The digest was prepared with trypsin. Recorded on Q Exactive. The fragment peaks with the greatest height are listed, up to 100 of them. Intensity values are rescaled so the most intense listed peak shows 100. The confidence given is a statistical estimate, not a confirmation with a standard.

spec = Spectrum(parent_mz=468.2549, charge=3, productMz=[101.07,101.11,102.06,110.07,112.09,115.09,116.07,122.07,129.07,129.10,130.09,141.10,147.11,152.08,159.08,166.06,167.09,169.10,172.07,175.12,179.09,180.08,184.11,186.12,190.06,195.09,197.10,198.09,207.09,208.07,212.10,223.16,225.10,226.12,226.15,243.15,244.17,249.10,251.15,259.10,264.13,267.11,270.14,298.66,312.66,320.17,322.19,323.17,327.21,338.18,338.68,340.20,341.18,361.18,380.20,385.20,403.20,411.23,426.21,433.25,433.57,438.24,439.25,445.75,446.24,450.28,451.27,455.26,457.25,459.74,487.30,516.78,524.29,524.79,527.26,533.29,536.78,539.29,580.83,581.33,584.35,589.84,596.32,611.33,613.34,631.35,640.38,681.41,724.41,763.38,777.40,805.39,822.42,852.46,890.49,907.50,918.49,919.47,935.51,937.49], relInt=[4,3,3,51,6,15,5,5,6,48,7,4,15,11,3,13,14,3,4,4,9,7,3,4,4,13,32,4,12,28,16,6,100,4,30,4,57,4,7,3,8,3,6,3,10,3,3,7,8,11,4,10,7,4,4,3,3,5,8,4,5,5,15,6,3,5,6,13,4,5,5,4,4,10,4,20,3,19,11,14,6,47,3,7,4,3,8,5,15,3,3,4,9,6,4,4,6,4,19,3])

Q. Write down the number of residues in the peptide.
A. A total of 13 residues.

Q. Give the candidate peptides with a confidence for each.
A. SHLGRPDGKPNPK, probability 0.99

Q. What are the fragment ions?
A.
m/z 101.11: immonium K
m/z 110.07: immonium H
m/z 112.09: immonium R-NH3
m/z 129.10: y1-H2O
m/z 130.09: y1-NH3
m/z 147.11: y1
m/z 184.11: internal PN-CO
m/z 186.12: internal GK
m/z 197.10: a2
m/z 207.09: b2-H2O
m/z 212.10: internal PN
m/z 223.16: internal HL-CO
m/z 225.10: b2
m/z 226.15: y2-H2O
m/z 244.17: y2
m/z 251.15: internal HL
m/z 320.17: b3-H2O
m/z 327.21: internal LGR
m/z 338.18: b3
m/z 340.20: y3-H2O
m/z 341.18: y3-NH3
m/z 426.21: internal GRPD
m/z 438.24: y4-NH3
m/z 439.25: y12(3+)
m/z 455.26: y4
m/z 524.29: y10-H2O(2+)
m/z 524.79: y10-NH3(2+)
m/z 533.29: y10(2+)
m/z 580.83: y11-H2O(2+)
m/z 581.33: y11-NH3(2+)
m/z 589.84: y11(2+)
m/z 640.38: y6
m/z 763.38: b7
m/z 852.46: y8